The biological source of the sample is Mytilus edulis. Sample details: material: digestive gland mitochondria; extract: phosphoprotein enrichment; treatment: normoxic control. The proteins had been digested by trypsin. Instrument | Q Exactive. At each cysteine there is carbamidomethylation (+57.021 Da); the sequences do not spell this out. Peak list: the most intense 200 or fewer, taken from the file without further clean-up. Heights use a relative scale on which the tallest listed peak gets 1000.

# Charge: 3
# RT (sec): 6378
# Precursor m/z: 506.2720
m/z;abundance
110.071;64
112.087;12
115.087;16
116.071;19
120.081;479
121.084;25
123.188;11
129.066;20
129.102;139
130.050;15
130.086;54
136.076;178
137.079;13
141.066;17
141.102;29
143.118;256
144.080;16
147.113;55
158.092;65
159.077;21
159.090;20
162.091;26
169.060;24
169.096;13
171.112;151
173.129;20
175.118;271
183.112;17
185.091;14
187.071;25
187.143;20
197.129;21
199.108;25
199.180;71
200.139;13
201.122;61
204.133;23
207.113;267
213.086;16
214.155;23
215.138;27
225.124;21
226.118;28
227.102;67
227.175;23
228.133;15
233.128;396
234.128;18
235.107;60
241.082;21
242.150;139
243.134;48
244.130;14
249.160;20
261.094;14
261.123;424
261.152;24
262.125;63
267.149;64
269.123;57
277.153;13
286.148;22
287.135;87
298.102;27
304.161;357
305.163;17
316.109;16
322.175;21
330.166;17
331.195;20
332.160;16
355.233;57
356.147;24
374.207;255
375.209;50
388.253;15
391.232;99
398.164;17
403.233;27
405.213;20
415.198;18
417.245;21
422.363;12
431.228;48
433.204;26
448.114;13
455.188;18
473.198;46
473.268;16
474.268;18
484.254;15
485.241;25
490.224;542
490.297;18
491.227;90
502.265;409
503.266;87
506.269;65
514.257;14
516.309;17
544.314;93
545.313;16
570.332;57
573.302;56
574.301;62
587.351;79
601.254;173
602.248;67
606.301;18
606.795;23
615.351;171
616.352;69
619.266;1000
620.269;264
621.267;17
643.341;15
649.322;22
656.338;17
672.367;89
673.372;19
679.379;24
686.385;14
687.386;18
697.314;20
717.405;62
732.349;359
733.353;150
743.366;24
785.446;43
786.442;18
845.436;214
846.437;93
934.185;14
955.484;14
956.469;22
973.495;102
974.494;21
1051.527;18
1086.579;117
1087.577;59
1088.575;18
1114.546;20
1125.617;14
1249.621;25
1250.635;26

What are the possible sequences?
VAPYLQLIEGEER
Confidence: 99%
Also possible: none found

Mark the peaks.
[(112.09, "Imm-R-NH3"), (136.08, "Imm-Y"), (137.08, "Imm-Y 13C"), (141.10, "int AP-CO"), (143.12, "a2+"), (158.09, "y1-NH3+"), (159.08, "int EG-CO"), (169.06, "int EG-H2O"), (169.10, "int AP"), (171.11, "b2+"), (175.12, "y1+"), (187.07, "int EG"), (199.18, "int LI-CO"), (214.16, "int LQ-CO"), (215.14, "int IE-CO"), (225.12, "int IE-H2O"), (227.18, "int LI"), (233.13, "int PY-CO"), (234.13, "int PY-CO 13C"), (242.15, "int LQ"), (243.13, "int IE"), (249.16, "int YL-CO"), (261.12, "int PY"), (262.13, "int PY 13C"), (277.15, "int YL"), (286.15, "y2-H2O+"), (287.14, "y2-NH3+"), (304.16, "y2+"), (305.16, "y2+ 13C"), (332.16, "int APY"), (355.23, "int LQL"), (374.21, "int PYL"), (375.21, "int PYL 13C"), (403.23, "a4+"), (405.21, "int YLQ"), (415.20, "y3-H2O+"), (431.23, "b4+"), (433.20, "y3+"), (473.20, "y4-NH3+"), (490.22, "y4+"), (491.23, "y4+ 13C"), (502.27, "int PYLQ"), (503.27, "int PYLQ 13C"), (506.27, "prec+++"), (544.31, "b5+"), (545.31, "b5+ 13C"), (601.25, "y5-H2O+"), (602.25, "y5-NH3+"), (615.35, "int PYLQL"), (616.35, "int PYLQL 13C"), (619.27, "y5+"), (620.27, "y5+ 13C"), (621.27, "y5+ 13C2"), (672.37, "b6+"), (673.37, "b6+ 13C"), (732.35, "y6+"), (733.35, "y6+ 13C"), (785.45, "b7+"), (845.44, "y7+"), (846.44, "y7+ 13C"), (955.48, "y8-H2O+"), (956.47, "y8-NH3+"), (973.50, "y8+"), (974.49, "y8+ 13C"), (1086.58, "y9+"), (1087.58, "y9+ 13C"), (1088.58, "y9+ 13C2"), (1249.62, "y10+"), (1250.64, "y10+ 13C")]